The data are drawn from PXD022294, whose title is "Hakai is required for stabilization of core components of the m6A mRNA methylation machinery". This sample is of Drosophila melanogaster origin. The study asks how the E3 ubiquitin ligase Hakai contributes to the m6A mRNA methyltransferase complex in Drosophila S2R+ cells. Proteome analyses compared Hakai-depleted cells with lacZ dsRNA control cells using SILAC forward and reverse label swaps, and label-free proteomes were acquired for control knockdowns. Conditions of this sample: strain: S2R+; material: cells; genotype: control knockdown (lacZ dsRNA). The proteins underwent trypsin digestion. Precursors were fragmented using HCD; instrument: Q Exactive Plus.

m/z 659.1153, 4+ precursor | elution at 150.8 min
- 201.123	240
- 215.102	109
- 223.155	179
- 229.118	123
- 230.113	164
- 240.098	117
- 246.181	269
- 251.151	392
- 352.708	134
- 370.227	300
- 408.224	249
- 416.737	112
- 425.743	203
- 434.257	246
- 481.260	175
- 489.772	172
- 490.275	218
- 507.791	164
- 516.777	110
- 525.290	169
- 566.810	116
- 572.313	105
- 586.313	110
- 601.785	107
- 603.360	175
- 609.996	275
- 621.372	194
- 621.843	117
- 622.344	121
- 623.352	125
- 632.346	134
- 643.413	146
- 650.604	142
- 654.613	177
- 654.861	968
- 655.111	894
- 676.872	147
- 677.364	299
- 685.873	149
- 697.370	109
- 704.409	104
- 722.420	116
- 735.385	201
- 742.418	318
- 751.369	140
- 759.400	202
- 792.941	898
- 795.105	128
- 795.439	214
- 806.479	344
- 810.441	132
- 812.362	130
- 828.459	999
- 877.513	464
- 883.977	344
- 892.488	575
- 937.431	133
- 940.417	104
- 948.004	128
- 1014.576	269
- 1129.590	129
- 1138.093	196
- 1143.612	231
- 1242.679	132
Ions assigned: 828.459 (y15^2), 654.861 (p-NH3^4), 792.941 (y14^2), 655.111 (p-NH3^4 13C), 892.488 (y16^2), 877.513 (y8), 251.151 (b2), 806.479 (y7), 883.977 (y16-NH3^2), 742.418 (y13^2), 677.364 (y12-NH3^2), 609.996 (b16^3), 246.181 (y2), 1014.576 (y9), 201.123 (VE-CO internal), 1143.612 (y10), 795.439 (y21^3 13C), 425.743 (b7^2), 735.385 (b19^3), 1138.093 (b20^2), 621.372 (b5), 223.155 (a2), 654.613 (p-H2O^4), 481.260 (b8-NH3^2), 603.360 (b5-H2O), 489.772 (b8^2), 525.290 (b9^2), 230.113 (TQ internal), 507.791 (y9^2), 685.873 (y12^2), 676.872 (y12-H2O^2), 643.413 (y6), 352.708 (b6-H2O^2), 810.441 (b14^2), 1242.679 (y11), 1129.590 (b20-NH3^2), 948.004 (y17-NH3^2), 795.105 (y21^3), 623.352 (b11-H2O^2), 229.118 (VE internal), 622.344 (y11^2 13C), 621.843 (y11^2), 722.420 (b6), 566.810 (b10-H2O^2), 416.737 (b7-H2O^2), 516.777 (b9-NH3^2), 586.313 (b15^3), 697.370 (b18^3), 572.313 (y10^2), 704.409 (b6-H2O)
Assignment: HLKLETQQATLQVEHAYVNALVK
Estimated probability: 0.99
Elemental formula: C118H193N33O35
Calculated mass: 2632.4337 Da
Precursor error: -0.6 ppm
Bonds covered: 18 of 22
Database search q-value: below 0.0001
Residues the ladder does not order: H1-L2, K3-E5, V22-K23